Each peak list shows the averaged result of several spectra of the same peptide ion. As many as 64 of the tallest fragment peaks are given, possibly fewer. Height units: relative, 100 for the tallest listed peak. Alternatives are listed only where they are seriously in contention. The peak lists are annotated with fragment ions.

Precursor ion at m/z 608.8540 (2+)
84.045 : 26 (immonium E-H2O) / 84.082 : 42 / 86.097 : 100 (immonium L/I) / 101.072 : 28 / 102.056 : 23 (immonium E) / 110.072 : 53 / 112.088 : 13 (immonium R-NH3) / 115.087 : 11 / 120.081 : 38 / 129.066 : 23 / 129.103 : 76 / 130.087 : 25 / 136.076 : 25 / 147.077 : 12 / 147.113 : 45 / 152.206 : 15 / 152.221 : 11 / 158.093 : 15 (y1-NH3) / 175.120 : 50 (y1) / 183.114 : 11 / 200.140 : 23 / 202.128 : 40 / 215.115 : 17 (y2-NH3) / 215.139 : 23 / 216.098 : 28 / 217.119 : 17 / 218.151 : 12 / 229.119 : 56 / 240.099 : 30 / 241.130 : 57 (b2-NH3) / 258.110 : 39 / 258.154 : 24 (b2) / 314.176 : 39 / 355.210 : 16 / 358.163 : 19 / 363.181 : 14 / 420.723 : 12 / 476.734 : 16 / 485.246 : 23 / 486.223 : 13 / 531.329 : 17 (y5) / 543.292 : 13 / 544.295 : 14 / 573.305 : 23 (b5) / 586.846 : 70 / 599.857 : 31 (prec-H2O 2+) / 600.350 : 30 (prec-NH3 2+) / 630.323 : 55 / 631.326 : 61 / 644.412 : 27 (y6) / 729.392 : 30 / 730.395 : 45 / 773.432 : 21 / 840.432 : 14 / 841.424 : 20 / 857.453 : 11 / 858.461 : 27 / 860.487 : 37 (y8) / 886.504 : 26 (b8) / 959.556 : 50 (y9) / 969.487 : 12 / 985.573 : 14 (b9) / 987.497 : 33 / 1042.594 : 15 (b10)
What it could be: {"TRVSEISIVGR": 0.99}
Modifications: none
Calculated mass: 1215.6935 Da
Share of listed intensity explained: 32%
Backbone bonds with an ion: 7 of 10

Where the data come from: The sample material stems from Escherichia coli. Tandem mass spectra were obtained by HCD.